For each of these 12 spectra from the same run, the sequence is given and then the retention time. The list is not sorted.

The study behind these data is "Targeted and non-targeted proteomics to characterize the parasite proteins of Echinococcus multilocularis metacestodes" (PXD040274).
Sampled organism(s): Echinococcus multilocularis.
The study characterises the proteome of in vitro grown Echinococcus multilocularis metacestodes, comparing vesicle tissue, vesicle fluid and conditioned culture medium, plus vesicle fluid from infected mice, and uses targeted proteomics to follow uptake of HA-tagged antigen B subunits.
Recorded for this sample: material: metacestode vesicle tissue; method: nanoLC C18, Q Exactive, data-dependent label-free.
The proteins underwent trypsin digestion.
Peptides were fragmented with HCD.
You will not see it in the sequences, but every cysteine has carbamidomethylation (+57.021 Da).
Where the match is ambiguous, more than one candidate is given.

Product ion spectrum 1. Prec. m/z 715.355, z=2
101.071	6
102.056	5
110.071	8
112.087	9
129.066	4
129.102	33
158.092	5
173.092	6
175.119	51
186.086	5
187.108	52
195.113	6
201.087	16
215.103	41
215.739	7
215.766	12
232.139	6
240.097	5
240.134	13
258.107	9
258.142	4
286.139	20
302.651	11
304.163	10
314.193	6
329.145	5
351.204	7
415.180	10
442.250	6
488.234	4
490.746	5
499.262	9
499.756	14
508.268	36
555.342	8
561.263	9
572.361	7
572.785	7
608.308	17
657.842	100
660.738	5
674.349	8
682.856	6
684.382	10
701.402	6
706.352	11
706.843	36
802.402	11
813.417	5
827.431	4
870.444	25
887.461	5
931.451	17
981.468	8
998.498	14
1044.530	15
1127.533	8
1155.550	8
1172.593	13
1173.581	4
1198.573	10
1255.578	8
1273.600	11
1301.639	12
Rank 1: DVAEQGEELQRR
Probability: 99%
Fragment matches:
101.071	6	imm. Q
102.056	5	imm. E
110.071	8	none
112.087	9	imm. R-17
129.066	4	none
129.102	33	none
158.092	5	y1-17
173.092	6	internal AE-28
175.119	51	y1
186.086	5	internal QG
187.108	52	a2
195.113	6	none
201.087	16	internal AE
215.103	41	b2
215.739	7	none
215.766	12	none
232.139	6	none
240.097	5	internal EQ-18
240.134	13	none
258.107	9	internal EQ
258.142	4	a3
286.139	20	b3
302.651	11	none
304.163	10	none
314.193	6	y2-17
329.145	5	internal AEQ
351.204	7	none
415.180	10	b4
442.250	6	y3-17
488.234	4	none
490.746	5	none
499.262	9	y8-18(2+)
499.756	14	y8-17(2+)
508.268	36	y8(2+)
555.342	8	y4-17
561.263	9	none
572.361	7	y4
572.785	7	y9(2+)
608.308	17	y10(2+)
657.842	100	y11(2+)
660.738	5	none
674.349	8	none
682.856	6	none
684.382	10	y5-17
701.402	6	y5
706.352	11	precursor-18(2+)
706.843	36	precursor-17(2+)
802.402	11	none
813.417	5	y6-17
827.431	4	none
870.444	25	y7-17
887.461	5	y7
931.451	17	none
981.468	8	none
998.498	14	y8-17
1044.530	15	none
1127.533	8	y9-17
1155.550	8	none
1172.593	13	none
1173.581	4	none
1198.573	10	y10-17
1255.578	8	b11
1273.600	11	none
1301.639	12	none
RT: 18.2 min

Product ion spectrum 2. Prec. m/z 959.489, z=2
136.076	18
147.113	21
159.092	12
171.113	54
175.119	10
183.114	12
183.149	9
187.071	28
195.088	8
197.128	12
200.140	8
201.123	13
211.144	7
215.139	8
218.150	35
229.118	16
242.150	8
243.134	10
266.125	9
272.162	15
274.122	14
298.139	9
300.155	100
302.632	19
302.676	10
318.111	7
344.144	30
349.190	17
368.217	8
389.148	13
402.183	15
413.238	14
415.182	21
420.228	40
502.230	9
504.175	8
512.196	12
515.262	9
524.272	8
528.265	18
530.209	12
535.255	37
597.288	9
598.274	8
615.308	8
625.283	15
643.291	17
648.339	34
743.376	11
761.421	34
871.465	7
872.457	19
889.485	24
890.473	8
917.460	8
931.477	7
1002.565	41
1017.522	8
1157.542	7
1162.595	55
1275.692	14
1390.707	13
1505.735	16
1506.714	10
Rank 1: IGELDDLCLQLLDAMAK
Probability: 99%
Fragment matches:
136.076	18	none
147.113	21	y1
159.092	12	none
171.113	54	b2
175.119	10	none
183.114	12	none
183.149	9	none
187.071	28	internal GE
195.088	8	none
197.128	12	none
200.140	8	y2-18
201.123	13	y2-17
211.144	7	none
215.139	8	internal EL-28
218.150	35	y2
229.118	16	internal LD
242.150	8	internal LQ
243.134	10	internal EL
266.125	9	none
272.162	15	a3
274.122	14	internal LC
298.139	9	none
300.155	100	b3
302.632	19	none
302.676	10	none
318.111	7	internal DAM
344.144	30	internal LDD
349.190	17	y3
368.217	8	none
389.148	13	internal DLC
402.183	15	internal CLQ
413.238	14	b4
415.182	21	internal GELD
420.228	40	y4
502.230	9	internal DLCL
504.175	8	internal DDLC
512.196	12	none
515.262	9	internal LCLQ
524.272	8	none
528.265	18	b5
530.209	12	none
535.255	37	y5
597.288	9	none
598.274	8	none
615.308	8	none
625.283	15	b6-18
643.291	17	b6
648.339	34	y6
743.376	11	none
761.421	34	y7
871.465	7	y8-18
872.457	19	y8-17
889.485	24	y8
890.473	8	none
917.460	8	none
931.477	7	none
1002.565	41	y9
1017.522	8	none
1157.542	7	b10
1162.595	55	y10
1275.692	14	none
1390.707	13	y12
1505.735	16	y13
1506.714	10	none
RT: 49.5 min

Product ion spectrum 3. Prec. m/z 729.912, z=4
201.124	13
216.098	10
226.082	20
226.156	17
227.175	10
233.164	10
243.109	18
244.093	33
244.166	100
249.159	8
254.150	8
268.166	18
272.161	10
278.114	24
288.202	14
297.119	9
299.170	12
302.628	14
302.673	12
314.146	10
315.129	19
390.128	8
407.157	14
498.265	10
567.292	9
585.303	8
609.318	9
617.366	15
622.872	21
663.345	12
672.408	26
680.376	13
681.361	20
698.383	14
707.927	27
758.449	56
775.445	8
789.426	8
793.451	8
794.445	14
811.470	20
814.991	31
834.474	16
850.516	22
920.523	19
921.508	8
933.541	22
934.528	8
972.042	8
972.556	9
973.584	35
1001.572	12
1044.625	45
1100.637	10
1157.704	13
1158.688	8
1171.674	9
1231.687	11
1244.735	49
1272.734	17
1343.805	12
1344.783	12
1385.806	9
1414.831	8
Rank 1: LANQASLLYNEALTAVSLASLRPYLPK
Probability: 99%
Fragment matches:
201.124	13	internal SL
216.098	10	internal NE-28
226.082	20	internal NE-18
226.156	17	y2-18
227.175	10	internal LL
233.164	10	none
243.109	18	internal NQ
244.093	33	internal NE
244.166	100	y2
249.159	8	none
254.150	8	internal ASL-18
268.166	18	none
272.161	10	internal ASL
278.114	24	internal YN
288.202	14	none
297.119	9	internal NEA-18
299.170	12	b3
302.628	14	none
302.673	12	none
314.146	10	internal ANQ
315.129	19	internal NEA
390.128	8	none
407.157	14	internal YNE
498.265	10	b5
567.292	9	b6-18
585.303	8	b6
609.318	9	none
617.366	15	y5
622.872	21	y11(2+)
663.345	12	none
672.408	26	y12(2+)
680.376	13	b7-18
681.361	20	b7-17
698.383	14	b7
707.927	27	y13(2+)
758.449	56	y14(2+)
775.445	8	none
789.426	8	none
793.451	8	b8-18
794.445	14	b8-17
811.470	20	b8
814.991	31	y15(2+)
834.474	16	none
850.516	22	y16(2+)
920.523	19	none
921.508	8	none
933.541	22	none
934.528	8	none
972.042	8	y18(2+)
972.556	9	none
973.584	35	y8
1001.572	12	none
1044.625	45	y9
1100.637	10	none
1157.704	13	y10
1158.688	8	none
1171.674	9	none
1231.687	11	none
1244.735	49	y11
1272.734	17	none
1343.805	12	y12
1344.783	12	none
1385.806	9	none
1414.831	8	y13
RT: 50.7 min

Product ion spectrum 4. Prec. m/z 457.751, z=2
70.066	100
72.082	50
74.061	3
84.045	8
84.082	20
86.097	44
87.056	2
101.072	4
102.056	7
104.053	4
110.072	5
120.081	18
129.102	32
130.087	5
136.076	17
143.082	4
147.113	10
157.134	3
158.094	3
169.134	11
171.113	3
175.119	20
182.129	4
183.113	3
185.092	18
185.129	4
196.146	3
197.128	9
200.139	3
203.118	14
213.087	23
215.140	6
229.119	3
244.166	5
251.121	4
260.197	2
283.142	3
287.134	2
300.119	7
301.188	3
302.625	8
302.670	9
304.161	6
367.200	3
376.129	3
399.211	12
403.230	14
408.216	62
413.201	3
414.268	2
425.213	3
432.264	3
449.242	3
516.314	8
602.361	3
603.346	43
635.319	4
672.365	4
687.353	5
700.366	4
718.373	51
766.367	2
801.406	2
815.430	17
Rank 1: VPDSLVER
Probability: 99%
Fragment matches:
70.066	100	imm. P
72.082	50	imm. V
74.061	3	none
84.045	8	imm. E-18
84.082	20	none
86.097	44	imm. L/I
87.056	2	none
101.072	4	none
102.056	7	imm. E
104.053	4	none
110.072	5	none
120.081	18	none
129.102	32	none
130.087	5	none
136.076	17	none
143.082	4	none
147.113	10	none
157.134	3	none
158.094	3	y1-17
169.134	11	a2
171.113	3	none
175.119	20	y1
182.129	4	none
183.113	3	none
185.092	18	internal PD-28
185.129	4	none
196.146	3	none
197.128	9	b2
200.139	3	none
203.118	14	none
213.087	23	internal PD
215.140	6	none
229.119	3	internal VE
244.166	5	none
251.121	4	none
260.197	2	none
283.142	3	none
287.134	2	y2-17
300.119	7	internal PDS
301.188	3	none
302.625	8	none
302.670	9	none
304.161	6	y2
367.200	3	none
376.129	3	none
399.211	12	y7-18(2+)
403.230	14	y3
408.216	62	y7(2+)
413.201	3	internal PDSL
414.268	2	none
425.213	3	none
432.264	3	none
449.242	3	none
516.314	8	y4
602.361	3	none
603.346	43	y5
635.319	4	none
672.365	4	none
687.353	5	none
700.366	4	y6-18
718.373	51	y6
766.367	2	none
801.406	2	none
815.430	17	y7
RT: 20.3 min

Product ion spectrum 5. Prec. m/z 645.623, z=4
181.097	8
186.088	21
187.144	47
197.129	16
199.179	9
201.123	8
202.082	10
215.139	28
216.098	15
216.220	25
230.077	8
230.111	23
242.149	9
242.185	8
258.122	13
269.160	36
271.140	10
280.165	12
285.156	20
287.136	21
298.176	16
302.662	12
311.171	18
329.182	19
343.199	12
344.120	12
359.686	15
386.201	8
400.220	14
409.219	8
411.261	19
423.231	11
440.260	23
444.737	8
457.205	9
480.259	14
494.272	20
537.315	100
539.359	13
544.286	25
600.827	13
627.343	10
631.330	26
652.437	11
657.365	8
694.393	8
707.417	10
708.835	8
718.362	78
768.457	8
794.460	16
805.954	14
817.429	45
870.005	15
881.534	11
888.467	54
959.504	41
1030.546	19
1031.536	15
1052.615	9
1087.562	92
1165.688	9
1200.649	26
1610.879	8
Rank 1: LTNAVTQIKPTVLIGAAAVSHAFTR
Probability: 99%
Fragment matches:
181.097	8	none
186.088	21	internal NA
187.144	47	a2
197.129	16	b2-18
199.179	9	none
201.123	8	internal VT
202.082	10	none
215.139	28	b2
216.098	15	internal TN
216.220	25	none
230.077	8	none
230.111	23	internal TQ
242.149	9	internal QI
242.185	8	internal IK
258.122	13	none
269.160	36	none
271.140	10	internal GAAA
280.165	12	internal PTV-18
285.156	20	internal NAV
287.136	21	internal TNA
298.176	16	internal PTV
302.662	12	none
311.171	18	b3-18
329.182	19	b3
343.199	12	internal TQI
344.120	12	none
359.686	15	y6(2+)
386.201	8	internal TNAV
400.220	14	b4
409.219	8	y7(2+)
411.261	19	internal PTVL
423.231	11	y3
440.260	23	none
444.737	8	y8(2+)
457.205	9	none
480.259	14	y9(2+)
494.272	20	y4
537.315	100	none
539.359	13	none
544.286	25	y11(2+)
600.827	13	y12(2+)
627.343	10	none
631.330	26	y5
652.437	11	none
657.365	8	y13(2+)
694.393	8	y20(3+)
707.417	10	none
708.835	8	none
718.362	78	y6
768.457	8	none
794.460	16	none
805.954	14	y16(2+)
817.429	45	y7
870.005	15	y17(2+)
881.534	11	none
888.467	54	y8
959.504	41	y9
1030.546	19	y10
1031.536	15	none
1052.615	9	none
1087.562	92	y11
1165.688	9	none
1200.649	26	y12
1610.879	8	none
RT: 41.3 min

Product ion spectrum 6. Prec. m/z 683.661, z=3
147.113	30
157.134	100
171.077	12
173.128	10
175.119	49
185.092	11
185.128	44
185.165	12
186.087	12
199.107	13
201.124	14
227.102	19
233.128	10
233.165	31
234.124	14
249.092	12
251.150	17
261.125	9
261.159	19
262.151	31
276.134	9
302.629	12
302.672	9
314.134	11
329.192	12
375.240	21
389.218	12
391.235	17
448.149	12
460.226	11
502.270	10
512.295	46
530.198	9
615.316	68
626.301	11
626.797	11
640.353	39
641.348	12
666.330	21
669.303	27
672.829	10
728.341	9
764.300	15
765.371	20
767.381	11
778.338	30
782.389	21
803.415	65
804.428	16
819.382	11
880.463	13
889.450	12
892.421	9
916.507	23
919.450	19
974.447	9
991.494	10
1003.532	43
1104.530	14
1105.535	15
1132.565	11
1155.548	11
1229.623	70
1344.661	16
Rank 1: ALSTM[Oxidation]GQDPESLYQHLSR
Probability: 99%
Fragment matches:
147.113	30	none
157.134	100	a2
171.077	12	none
173.128	10	internal LS-28
175.119	49	y1
185.092	11	none
185.128	44	b2
185.165	12	none
186.087	12	internal GQ
199.107	13	internal PE-28
201.124	14	internal LS
227.102	19	internal PE
233.128	10	none
233.165	31	none
234.124	14	none
249.092	12	internal TM[Oxidation]
251.150	17	internal HL
261.125	9	none
261.159	19	none
262.151	31	y2
276.134	9	none
302.629	12	none
302.672	9	none
314.134	11	internal PES
329.192	12	none
375.240	21	none
389.218	12	none
391.235	17	none
448.149	12	internal M[Oxidation]GQD
460.226	11	none
502.270	10	y8(2+)
512.295	46	y4
530.198	9	none
615.316	68	y10(2+)
626.301	11	none
626.797	11	none
640.353	39	y5
641.348	12	none
666.330	21	none
669.303	27	none
672.829	10	y11(2+)
728.341	9	y12-17(2+)
764.300	15	none
765.371	20	y13(2+)
767.381	11	none
778.338	30	none
782.389	21	none
803.415	65	y6
804.428	16	none
819.382	11	none
880.463	13	none
889.450	12	none
892.421	9	none
916.507	23	y7
919.450	19	none
974.447	9	none
991.494	10	none
1003.532	43	y8
1104.530	14	none
1105.535	15	none
1132.565	11	y9
1155.548	11	none
1229.623	70	y10
1344.661	16	y11
Another precursor seems to contribute: IFGQHIAEYMR (2+), giving 261.159 is b2, 669.303 is y5, 782.389 is y6, 919.450 is y7, 1104.530 is y9
RT: 30.7 min

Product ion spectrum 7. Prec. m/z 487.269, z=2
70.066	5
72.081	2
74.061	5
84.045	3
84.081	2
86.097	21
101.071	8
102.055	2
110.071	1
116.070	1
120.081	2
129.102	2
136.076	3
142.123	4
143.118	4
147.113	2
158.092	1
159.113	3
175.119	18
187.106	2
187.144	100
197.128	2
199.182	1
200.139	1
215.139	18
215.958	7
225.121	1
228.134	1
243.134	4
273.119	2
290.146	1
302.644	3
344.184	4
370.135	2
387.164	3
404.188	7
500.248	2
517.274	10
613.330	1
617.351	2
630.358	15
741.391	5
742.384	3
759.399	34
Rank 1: TIELLNDR
Probability: 99%
Fragment matches:
70.066	5	none
72.081	2	none
74.061	5	a1
84.045	3	imm. E-18
84.081	2	none
86.097	21	imm. L/I
101.071	8	none
102.055	2	imm. E
110.071	1	none
116.070	1	none
120.081	2	none
129.102	2	none
136.076	3	none
142.123	4	none
143.118	4	none
147.113	2	none
158.092	1	y1-17
159.113	3	none
175.119	18	y1
187.106	2	none
187.144	100	a2
197.128	2	b2-18
199.182	1	none
200.139	1	internal LN-28
215.139	18	b2
215.958	7	none
225.121	1	internal IE-18
228.134	1	internal LN
243.134	4	internal IE
273.119	2	y2-17
290.146	1	y2
302.644	3	none
344.184	4	b3
370.135	2	none
387.164	3	y3-17
404.188	7	y3
500.248	2	y4-17
517.274	10	y4
613.330	1	y5-17
617.351	2	none
630.358	15	y5
741.391	5	y6-18
742.384	3	none
759.399	34	y6
RT: 26.4 min

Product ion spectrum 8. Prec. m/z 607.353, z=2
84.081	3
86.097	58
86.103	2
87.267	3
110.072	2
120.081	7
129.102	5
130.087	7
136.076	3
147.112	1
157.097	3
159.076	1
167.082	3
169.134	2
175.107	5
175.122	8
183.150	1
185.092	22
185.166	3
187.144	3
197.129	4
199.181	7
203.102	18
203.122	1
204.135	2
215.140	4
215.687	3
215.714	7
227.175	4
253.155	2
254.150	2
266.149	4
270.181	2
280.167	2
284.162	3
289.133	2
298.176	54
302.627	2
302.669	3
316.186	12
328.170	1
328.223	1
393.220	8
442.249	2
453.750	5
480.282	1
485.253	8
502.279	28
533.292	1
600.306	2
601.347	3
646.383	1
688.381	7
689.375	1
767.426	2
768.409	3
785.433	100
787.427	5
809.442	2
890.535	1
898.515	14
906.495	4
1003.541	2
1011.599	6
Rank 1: TTILPSVPVMR
Probability: 99%
Fragment matches:
84.081	3	none
86.097	58	imm. L/I
86.103	2	none
87.267	3	none
110.072	2	none
120.081	7	none
129.102	5	none
130.087	7	none
136.076	3	none
147.112	1	none
157.097	3	none
159.076	1	none
167.082	3	none
169.134	2	internal VP-28
175.107	5	a2
175.122	8	y1
183.150	1	none
185.092	22	b2-18
185.166	3	none
187.144	3	internal TI-28
197.129	4	internal VP
199.181	7	internal IL-28
203.102	18	b2
203.122	1	none
204.135	2	none
215.140	4	internal TI
215.687	3	none
215.714	7	none
227.175	4	internal IL
253.155	2	none
254.150	2	none
266.149	4	internal PSV-18
270.181	2	none
280.167	2	none
284.162	3	internal PSV
289.133	2	y2-17
298.176	54	b3-18
302.627	2	none
302.669	3	none
316.186	12	b3
328.170	1	internal PVM
328.223	1	internal TIL
393.220	8	y7(2+)
442.249	2	none
453.750	5	none
480.282	1	internal PSVPV
485.253	8	y4-17
502.279	28	y4
533.292	1	none
600.306	2	none
601.347	3	y5
646.383	1	none
688.381	7	y6
689.375	1	none
767.426	2	y7-18
768.409	3	y7-17
785.433	100	y7
787.427	5	none
809.442	2	none
890.535	1	b9-18
898.515	14	y8
906.495	4	none
1003.541	2	none
1011.599	6	y9
RT: 35.0 min

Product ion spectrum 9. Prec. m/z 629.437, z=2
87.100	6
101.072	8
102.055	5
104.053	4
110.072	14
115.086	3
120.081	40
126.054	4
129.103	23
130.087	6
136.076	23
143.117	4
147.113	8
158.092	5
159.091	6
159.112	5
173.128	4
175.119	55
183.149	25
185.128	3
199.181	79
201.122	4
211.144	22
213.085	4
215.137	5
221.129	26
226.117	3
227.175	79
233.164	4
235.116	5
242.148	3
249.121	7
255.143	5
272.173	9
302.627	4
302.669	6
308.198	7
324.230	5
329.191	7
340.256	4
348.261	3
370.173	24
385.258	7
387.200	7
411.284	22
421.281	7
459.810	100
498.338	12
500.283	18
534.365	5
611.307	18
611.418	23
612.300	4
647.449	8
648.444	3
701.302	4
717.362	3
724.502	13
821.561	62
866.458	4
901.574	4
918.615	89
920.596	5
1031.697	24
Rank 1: IILPPLLLLPR
Probability: 99%
Fragment matches:
87.100	6	none
101.072	8	none
102.055	5	none
104.053	4	none
110.072	14	none
115.086	3	none
120.081	40	none
126.054	4	none
129.103	23	none
130.087	6	none
136.076	23	none
143.117	4	none
147.113	8	none
158.092	5	y1-17
159.091	6	none
159.112	5	none
173.128	4	none
175.119	55	y1
183.149	25	internal LP-28
185.128	3	none
199.181	79	a2
201.122	4	none
211.144	22	internal LP
213.085	4	none
215.137	5	none
221.129	26	none
226.117	3	none
227.175	79	b2
233.164	4	none
235.116	5	none
242.148	3	none
249.121	7	none
255.143	5	y2-17
272.173	9	y2
302.627	4	none
302.669	6	none
308.198	7	internal LPP
324.230	5	internal ILP
329.191	7	none
340.256	4	b3
348.261	3	none
370.173	24	none
385.258	7	y3
387.200	7	none
411.284	22	y7(2+)
421.281	7	internal ILPP
459.810	100	y8(2+)
498.338	12	y4
500.283	18	none
534.365	5	b5
611.307	18	none
611.418	23	y5
612.300	4	none
647.449	8	b6
648.444	3	none
701.302	4	none
717.362	3	none
724.502	13	y6
821.561	62	y7
866.458	4	none
901.574	4	none
918.615	89	y8
920.596	5	none
1031.697	24	y9
RT: 50.4 min

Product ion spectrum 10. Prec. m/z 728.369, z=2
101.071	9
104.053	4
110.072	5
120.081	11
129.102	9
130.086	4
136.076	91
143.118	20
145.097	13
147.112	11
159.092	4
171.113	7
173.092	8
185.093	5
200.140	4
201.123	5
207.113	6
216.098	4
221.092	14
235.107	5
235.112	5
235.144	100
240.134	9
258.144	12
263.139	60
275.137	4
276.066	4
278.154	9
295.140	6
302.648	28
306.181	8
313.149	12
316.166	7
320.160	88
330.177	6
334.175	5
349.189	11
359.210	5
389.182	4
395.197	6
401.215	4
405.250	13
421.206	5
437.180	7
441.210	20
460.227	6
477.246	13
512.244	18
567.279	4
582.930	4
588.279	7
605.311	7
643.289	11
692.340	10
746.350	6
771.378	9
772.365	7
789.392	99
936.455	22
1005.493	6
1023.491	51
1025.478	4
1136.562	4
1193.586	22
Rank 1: VYGISFPSQQAMK
Probability: 99%
Fragment matches:
101.071	9	imm. Q
104.053	4	imm. M
110.072	5	none
120.081	11	imm. F
129.102	9	y1-18
130.086	4	y1-17
136.076	91	imm. Y
143.118	20	internal GI-28
145.097	13	none
147.112	11	y1
159.092	4	none
171.113	7	internal GI
173.092	8	none
185.093	5	internal PS
200.140	4	none
201.123	5	internal IS
207.113	6	internal SF-28
216.098	4	internal SQ
221.092	14	internal YG
235.107	5	internal SF
235.112	5	none
235.144	100	a2
240.134	9	internal GIS-18
258.144	12	internal GIS
263.139	60	b2
275.137	4	none
276.066	4	none
278.154	9	y2
295.140	6	internal PSQ-18
302.648	28	none
306.181	8	none
313.149	12	internal PSQ
316.166	7	none
320.160	88	b3
330.177	6	none
334.175	5	internal YGI
349.189	11	y3
359.210	5	none
389.182	4	none
395.197	6	y7(2+)
401.215	4	none
405.250	13	none
421.206	5	internal YGIS
437.180	7	none
441.210	20	internal PSQQ
460.227	6	y4-17
477.246	13	y4
512.244	18	y9(2+)
567.279	4	none
582.930	4	none
588.279	7	y5-17
605.311	7	y5
643.289	11	internal PSQQAM
692.340	10	y6
746.350	6	none
771.378	9	y7-18
772.365	7	y7-17
789.392	99	y7
936.455	22	y8
1005.493	6	y9-18
1023.491	51	y9
1025.478	4	none
1136.562	4	y10
1193.586	22	y11
RT: 33.0 min

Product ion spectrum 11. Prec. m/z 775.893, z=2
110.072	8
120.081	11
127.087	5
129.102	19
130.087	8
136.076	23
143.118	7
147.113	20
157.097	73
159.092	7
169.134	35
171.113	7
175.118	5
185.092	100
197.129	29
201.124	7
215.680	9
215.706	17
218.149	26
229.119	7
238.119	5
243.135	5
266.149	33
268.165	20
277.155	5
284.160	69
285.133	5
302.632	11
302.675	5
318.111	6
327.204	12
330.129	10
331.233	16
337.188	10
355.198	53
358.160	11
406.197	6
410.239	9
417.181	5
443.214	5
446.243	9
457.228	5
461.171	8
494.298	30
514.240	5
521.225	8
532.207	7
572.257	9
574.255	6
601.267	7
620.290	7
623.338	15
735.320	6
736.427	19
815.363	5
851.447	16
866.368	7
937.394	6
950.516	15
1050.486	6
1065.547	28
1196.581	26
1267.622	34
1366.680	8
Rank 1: SPVAMDVDIEYLAK
Probability: 99%
Fragment matches:
110.072	8	none
120.081	11	none
127.087	5	none
129.102	19	y1-18
130.087	8	y1-17
136.076	23	imm. Y
143.118	7	internal VA-28
147.113	20	y1
157.097	73	a2
159.092	7	none
169.134	35	internal PV-28
171.113	7	internal VA
175.118	5	none
185.092	100	b2
197.129	29	internal PV
201.124	7	y2-17
215.680	9	none
215.706	17	none
218.149	26	y2
229.119	7	internal DI
238.119	5	none
243.135	5	internal IE
266.149	33	b3-18
268.165	20	internal PVA
277.155	5	internal YL
284.160	69	b3
285.133	5	none
302.632	11	none
302.675	5	none
318.111	6	internal AMD
327.204	12	a4
330.129	10	internal DVD
331.233	16	y3
337.188	10	b4-18
355.198	53	b4
358.160	11	internal DIE
406.197	6	internal IEY
410.239	9	none
417.181	5	internal VAMD
443.214	5	internal DVDI
446.243	9	none
457.228	5	internal VDIE
461.171	8	internal MDVD
494.298	30	y4
514.240	5	none
521.225	8	internal DIEY
532.207	7	none
572.257	9	none
574.255	6	none
601.267	7	b6
620.290	7	none
623.338	15	y5
735.320	6	none
736.427	19	y6
815.363	5	b8
851.447	16	y7
866.368	7	none
937.394	6	none
950.516	15	y8
1050.486	6	none
1065.547	28	y9
1196.581	26	y10
1267.622	34	y11
1366.680	8	y12
RT: 38.2 min

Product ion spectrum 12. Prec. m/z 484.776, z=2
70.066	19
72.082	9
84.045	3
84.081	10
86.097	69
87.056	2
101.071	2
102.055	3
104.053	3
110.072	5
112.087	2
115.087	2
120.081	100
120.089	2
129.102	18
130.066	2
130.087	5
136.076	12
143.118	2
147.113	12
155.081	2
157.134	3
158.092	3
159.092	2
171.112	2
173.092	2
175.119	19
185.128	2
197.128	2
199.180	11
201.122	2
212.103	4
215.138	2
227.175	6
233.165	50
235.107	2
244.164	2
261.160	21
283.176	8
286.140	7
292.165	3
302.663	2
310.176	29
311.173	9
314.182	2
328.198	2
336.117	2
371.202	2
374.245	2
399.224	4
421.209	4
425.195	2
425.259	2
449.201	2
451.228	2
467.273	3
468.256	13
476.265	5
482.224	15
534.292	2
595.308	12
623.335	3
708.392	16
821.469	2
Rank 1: FLLIGDYK
Probability: 99%
Fragment matches:
70.066	19	none
72.082	9	none
84.045	3	none
84.081	10	imm. K-17
86.097	69	imm. L/I
87.056	2	none
101.071	2	none
102.055	3	none
104.053	3	none
110.072	5	none
112.087	2	none
115.087	2	none
120.081	100	imm. F
120.089	2	none
129.102	18	y1-18
130.066	2	none
130.087	5	y1-17
136.076	12	imm. Y
143.118	2	internal IG-28
147.113	12	y1
155.081	2	none
157.134	3	none
158.092	3	none
159.092	2	none
171.112	2	internal IG
173.092	2	none
175.119	19	none
185.128	2	none
197.128	2	none
199.180	11	internal LL-28
201.122	2	none
212.103	4	none
215.138	2	none
227.175	6	internal LL
233.165	50	a2
235.107	2	none
244.164	2	none
261.160	21	b2
283.176	8	none
286.140	7	internal IGD
292.165	3	y2-18
302.663	2	none
310.176	29	y2
311.173	9	none
314.182	2	none
328.198	2	none
336.117	2	internal GDY
371.202	2	none
374.245	2	b3
399.224	4	internal LIGD
421.209	4	none
425.195	2	none
425.259	2	none
449.201	2	internal IGDY
451.228	2	none
467.273	3	none
468.256	13	none
476.265	5	precursor-17(2+)
482.224	15	y4
534.292	2	none
595.308	12	y5
623.335	3	none
708.392	16	y6
821.469	2	y7
RT: 35.3 min